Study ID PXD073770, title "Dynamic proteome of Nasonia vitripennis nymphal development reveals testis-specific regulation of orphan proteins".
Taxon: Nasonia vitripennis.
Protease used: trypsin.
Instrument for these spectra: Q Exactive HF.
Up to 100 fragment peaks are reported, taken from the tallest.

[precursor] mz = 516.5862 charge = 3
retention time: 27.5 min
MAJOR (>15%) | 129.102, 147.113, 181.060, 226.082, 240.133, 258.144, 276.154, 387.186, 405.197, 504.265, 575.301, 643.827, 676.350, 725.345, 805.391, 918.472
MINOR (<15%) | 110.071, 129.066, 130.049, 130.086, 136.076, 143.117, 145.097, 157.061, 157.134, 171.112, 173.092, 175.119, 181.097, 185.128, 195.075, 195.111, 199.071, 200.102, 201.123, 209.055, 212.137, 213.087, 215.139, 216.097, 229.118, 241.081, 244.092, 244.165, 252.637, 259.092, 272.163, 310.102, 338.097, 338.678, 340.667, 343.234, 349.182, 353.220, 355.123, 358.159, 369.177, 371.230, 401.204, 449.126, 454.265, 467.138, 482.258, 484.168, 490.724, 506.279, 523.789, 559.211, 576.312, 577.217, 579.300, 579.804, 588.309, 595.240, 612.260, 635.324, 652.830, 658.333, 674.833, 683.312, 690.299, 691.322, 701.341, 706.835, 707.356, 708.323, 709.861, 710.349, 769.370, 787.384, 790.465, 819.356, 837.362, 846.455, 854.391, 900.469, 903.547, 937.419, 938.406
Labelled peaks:
ion	m/z
y1 +K	147.113
y2 +E	276.154
y3 +E	405.197
y4 +V	504.265
y4^2+	252.637
y5 +A	575.301
y6 +T	676.350
y6^2+	338.678
y7 +E	805.391
y8 +I	918.472
y9^2+ +K	523.789
y10^2+ +E	588.309
y11^2+ +E	652.830
b2 +EN	244.092
y1-18	129.102
y1-17	130.086
y2-18	258.144
y3-18	387.186
y6-18	658.333
y7-18	787.384
y8-18	900.469
y10-18^2+	579.300
y11-18^2+	643.827
y12-17^2+	701.341
b2-18	226.082
b3-18	355.123
b4-18	484.168
b5-18	612.260
b6-18	725.345
b7-18	854.391
a2	216.097
int(AV-28)	143.117
int(TA-28)	145.097
int(AV)	171.112
int(TA)	173.092
int(VE-28)	201.123
int(VE)	229.118
int(EE-18)	241.081
int(EE)	259.092
int(EKI-18)	353.220
int(VEE)	358.159
int(EKI)	371.230
int(ETAV)	401.204
Proposed sequence: ENEEKIETAVEEK
How sure: near certain, 99%
Modified residues: none; Molecular formula: C64H106N16O28; Calculated mass: 1546.7362 Da; Bonds covered: 11 of 12; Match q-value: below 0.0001; Protein match: Enolase-phosphatase E1 (A0A7M7Q3N3); Protein positions: 376-388; Neutral mass: 1546.737 Da; Order taken from the database: E1-N2